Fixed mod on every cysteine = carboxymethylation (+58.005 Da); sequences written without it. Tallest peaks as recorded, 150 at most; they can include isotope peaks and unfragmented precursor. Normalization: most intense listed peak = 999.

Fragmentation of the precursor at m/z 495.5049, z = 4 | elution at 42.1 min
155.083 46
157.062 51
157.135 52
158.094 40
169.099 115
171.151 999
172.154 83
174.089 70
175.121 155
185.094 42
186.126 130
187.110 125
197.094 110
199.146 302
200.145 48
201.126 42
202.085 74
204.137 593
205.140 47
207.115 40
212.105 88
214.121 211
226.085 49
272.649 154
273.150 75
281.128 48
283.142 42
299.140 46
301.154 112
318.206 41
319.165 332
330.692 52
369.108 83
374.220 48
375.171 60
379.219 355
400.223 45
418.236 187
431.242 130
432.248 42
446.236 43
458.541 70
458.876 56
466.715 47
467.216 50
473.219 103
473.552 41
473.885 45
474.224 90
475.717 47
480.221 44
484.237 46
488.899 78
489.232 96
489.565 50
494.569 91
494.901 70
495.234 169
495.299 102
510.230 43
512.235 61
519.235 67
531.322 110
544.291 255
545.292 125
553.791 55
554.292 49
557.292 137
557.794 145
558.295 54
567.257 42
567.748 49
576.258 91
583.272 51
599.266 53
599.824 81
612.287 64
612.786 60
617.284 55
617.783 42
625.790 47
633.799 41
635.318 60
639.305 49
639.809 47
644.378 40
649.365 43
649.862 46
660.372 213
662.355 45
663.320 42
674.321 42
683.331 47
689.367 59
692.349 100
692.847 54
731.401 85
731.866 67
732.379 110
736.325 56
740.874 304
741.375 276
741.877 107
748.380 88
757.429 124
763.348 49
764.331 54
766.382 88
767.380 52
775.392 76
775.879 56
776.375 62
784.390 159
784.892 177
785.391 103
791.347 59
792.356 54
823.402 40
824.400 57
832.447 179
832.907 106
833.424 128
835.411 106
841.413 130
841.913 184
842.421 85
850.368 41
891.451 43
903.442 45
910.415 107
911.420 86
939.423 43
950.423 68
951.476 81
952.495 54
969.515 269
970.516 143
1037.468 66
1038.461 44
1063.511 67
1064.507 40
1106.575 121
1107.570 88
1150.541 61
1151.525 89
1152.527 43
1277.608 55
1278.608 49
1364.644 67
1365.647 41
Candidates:
1. VVVNSPNYHHTAEIVDGK [99%]
Mods: none | Elemental formula: C87H135N25O28 | Error: -0.2 ppm | Share of listed intensity explained: 49% | Bond coverage: 15 of 17 | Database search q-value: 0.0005 | Protein: Gastrotropin (FABP6, P10289) | Location: 91-108 | Taxon: Sus scrofa | Order not shown by the fragments: G17-K18
Assignments:
| m/z | ion |
|---|---|
| 204.137 | y2 |
| 319.165 | y3 |
| 418.236 | y4 |
| 531.322 | y5 |
| 660.372 | y6 |
| 731.401 | y7 |
| 832.447 | y8 |
| 969.515 | y9 |
| 1106.575 | y10 |
| 553.791 | y10^2 |
| 635.318 | y11^2 |
| 692.349 | y12^2 |
| 740.874 | y13^2 |
| 784.390 | y14^2 |
| 841.413 | y15^2 |
| 199.146 | b2 |
| 186.126 | y2-18 |
| 187.110 | y2-17 |
| 301.154 | y3-18 |
| 400.223 | y4-18 |
| 952.495 | y9-17 |
| 731.866 | y13-18^2 |
| 775.392 | y14-18^2 |
| 775.879 | y14-17^2 |
| 171.151 | a2 |
| 174.089 | int NS-28 |
| 185.094 | int SP |
| 202.085 | int NS |
| 212.105 | int PN |
| 214.121 | int VN |
| 281.128 | int NSP-18 |
| 299.140 | int NSP |
| 375.171 | int PNY |
| 512.235 | int PNYH |
| 172.154 | a2 13C |
| 205.140 | y2 13C |
| 554.292 | y10^2 13C |
| 692.847 | y12^2 13C |
| 741.375 | y13^2 13C |
| 741.877 | y13^2 13C2 |
| 776.375 | y14-17^2 13C |
| 784.892 | y14^2 13C |
| 785.391 | y14^2 13C2 |
| 841.913 | y15^2 13C |
| 842.421 | y15^2 13C2 |
| 970.516 | y9 13C |
| 1107.570 | y10 13C |

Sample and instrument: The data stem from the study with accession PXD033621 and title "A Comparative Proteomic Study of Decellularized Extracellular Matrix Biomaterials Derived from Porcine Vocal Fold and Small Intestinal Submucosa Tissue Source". The sample was obtained from Sus scrofa. Sample conditions: material: small intestinal submucosa; treatment: decellularized (commercial). The peptides result from digestion with trypsin. Instrument = Orbitrap Fusion.